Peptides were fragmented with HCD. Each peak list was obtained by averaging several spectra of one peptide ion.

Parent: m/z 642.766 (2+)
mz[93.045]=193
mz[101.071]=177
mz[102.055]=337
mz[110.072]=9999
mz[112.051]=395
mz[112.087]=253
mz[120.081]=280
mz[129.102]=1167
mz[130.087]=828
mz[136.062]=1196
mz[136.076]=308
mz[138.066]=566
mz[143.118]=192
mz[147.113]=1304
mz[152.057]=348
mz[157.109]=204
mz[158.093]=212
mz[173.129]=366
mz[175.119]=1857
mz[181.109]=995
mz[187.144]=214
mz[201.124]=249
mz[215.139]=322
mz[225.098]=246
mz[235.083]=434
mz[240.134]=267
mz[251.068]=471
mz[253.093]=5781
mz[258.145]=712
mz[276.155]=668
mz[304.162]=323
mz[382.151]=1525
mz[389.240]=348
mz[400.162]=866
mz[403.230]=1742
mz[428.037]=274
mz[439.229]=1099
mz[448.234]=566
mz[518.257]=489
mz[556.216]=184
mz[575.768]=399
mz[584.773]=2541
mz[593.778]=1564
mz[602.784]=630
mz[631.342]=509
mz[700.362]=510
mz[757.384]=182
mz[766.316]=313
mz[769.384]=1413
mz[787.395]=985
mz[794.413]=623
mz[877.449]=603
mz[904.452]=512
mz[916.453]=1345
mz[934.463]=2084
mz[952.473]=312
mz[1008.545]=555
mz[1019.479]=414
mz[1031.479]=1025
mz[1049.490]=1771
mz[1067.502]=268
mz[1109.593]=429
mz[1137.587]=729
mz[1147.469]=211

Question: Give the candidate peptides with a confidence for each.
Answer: HDFSS(ph)IDVER (confidence 85%); HDFS(ph)SIDVER (confidence 15%)
These differ only in where the modification sits.

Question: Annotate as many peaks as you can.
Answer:
102.055: imm. E
110.072: imm. H
112.087: imm. R-NH3
120.081: imm. F
157.109: y1-H2O
158.093: y1-NH3
175.119: y1
225.098: a2
235.083: b2-H2O
253.093: b2
304.162: y2
382.151: b3-H2O
400.162: b3
403.230: y3
518.257: y4
556.216: b5-H3PO4
593.778: precursor-H3PO4^2
631.342: y5
700.362: y6-H3PO4
787.395: y7-H3PO4
934.463: y8-H3PO4
1049.490: y9-H3PO4
1147.469: y9

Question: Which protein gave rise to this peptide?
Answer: tRNA sulfurtransferase (thiI, P77718), residues 117 to 126.

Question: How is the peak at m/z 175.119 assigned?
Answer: The peak at m/z 175.119 belongs to y1, i.e. the last residue (R), charge 1+.